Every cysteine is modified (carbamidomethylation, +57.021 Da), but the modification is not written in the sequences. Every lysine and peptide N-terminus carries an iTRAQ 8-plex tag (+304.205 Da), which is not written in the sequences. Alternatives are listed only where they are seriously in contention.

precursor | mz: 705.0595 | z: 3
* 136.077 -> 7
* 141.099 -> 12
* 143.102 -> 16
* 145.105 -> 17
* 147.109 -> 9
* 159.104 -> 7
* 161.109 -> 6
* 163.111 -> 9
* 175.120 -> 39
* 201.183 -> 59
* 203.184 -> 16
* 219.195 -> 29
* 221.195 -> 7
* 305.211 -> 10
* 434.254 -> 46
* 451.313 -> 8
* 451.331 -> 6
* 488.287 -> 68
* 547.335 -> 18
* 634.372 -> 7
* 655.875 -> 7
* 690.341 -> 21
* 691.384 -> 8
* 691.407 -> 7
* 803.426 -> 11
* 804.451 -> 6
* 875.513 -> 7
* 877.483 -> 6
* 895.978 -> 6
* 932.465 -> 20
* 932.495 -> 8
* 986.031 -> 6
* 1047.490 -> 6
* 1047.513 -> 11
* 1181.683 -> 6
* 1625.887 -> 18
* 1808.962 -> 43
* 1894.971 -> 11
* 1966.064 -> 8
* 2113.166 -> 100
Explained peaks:
2113.166  precursor
488.287  y4
434.254  b1
175.120  y1
690.341  y6
932.465  y8
1625.887  b9
547.335  b2
803.426  y7
305.211  intact tag
634.372  b3
655.875  b6^2
1047.490  y9
1181.683  b5
804.451  b9-H2O^2
Interpretation: EISKDEISDALER [confident]
PTMs: only the fixed ones
Theoretical neutral mass: 2112.1524 Da
Precursor mass error: +2.0 ppm
Explained intensity: 54%
Cleavages seen: 9 of 12
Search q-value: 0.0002
Observed mass: 2112.157 Da
Order not fixed by the main ion series: S8-D9, A10-E12

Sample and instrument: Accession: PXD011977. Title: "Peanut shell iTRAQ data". The sample derives from Arachis hypogaea. Recorded for this sample: run type: fraction series; material: shell; extract: high-pH reversed-phase peptide fraction; itraq channels: mixed treatment conditions. The enzyme used for digestion was trypsin. MS instrument: TripleTOF 5600.